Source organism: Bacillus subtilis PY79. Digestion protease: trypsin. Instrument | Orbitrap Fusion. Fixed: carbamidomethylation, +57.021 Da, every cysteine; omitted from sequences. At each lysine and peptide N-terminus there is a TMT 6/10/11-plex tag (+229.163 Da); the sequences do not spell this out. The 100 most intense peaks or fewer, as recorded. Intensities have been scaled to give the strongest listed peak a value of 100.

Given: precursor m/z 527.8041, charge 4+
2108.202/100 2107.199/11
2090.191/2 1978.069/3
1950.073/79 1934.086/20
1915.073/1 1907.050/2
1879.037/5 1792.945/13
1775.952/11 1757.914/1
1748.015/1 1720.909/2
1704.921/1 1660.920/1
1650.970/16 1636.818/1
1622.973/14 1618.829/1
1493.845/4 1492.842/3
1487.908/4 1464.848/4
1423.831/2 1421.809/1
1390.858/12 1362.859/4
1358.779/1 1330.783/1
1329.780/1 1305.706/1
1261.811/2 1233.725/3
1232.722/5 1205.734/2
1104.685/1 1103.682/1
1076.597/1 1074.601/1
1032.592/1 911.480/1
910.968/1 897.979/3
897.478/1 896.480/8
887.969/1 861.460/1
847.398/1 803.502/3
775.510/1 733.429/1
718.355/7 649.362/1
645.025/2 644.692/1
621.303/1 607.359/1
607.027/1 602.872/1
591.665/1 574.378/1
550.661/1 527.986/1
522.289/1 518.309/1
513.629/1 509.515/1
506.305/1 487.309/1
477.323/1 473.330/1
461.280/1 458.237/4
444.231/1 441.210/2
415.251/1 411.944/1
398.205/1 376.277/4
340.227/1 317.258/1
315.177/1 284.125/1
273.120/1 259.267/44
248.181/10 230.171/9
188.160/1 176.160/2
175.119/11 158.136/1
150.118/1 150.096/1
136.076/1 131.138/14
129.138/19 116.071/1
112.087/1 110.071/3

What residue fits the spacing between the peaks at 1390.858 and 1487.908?
Peak-to-peak difference 97.050; matches proline (P), residue mass 97.053.

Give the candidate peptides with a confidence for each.
1) SKETKEPYPADR: 99%

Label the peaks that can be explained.
Imm-R-NH3 at 112.087, reporter ion at 129.138, reporter ion at 131.138, Imm-Y at 136.076, y1 at 175.119, cleaved tag at 230.171, y2-NH3 at 273.120, y4-NH3 at 441.210, y4 at 458.237, b10+++ at 607.027, b10+++ isotope at 607.359, y5 at 621.303, y6 at 718.355, a3 at 775.510, b3 at 803.502, y7 at 847.398, b5 at 1261.811, y9 at 1305.706, a6 at 1362.859, b6 at 1390.858, b7 at 1487.908, a8 at 1622.973, b8 at 1650.970, b9 at 1748.015, b11 at 1934.086, prec at 2108.202

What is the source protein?
L-Lysine--8-amino-7-oxononanoate transaminase (bioK, P53555), residues 381 to 392.

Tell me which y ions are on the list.
y1, y4, y5, y6, y7 and y9.

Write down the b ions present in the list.
b3, b5, b6, b7, b8, b9, b10 and b11.

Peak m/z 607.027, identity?
mz=607.027; ion=b10+++; description=the first 10 residues (SKETKEPYPA), charge 3+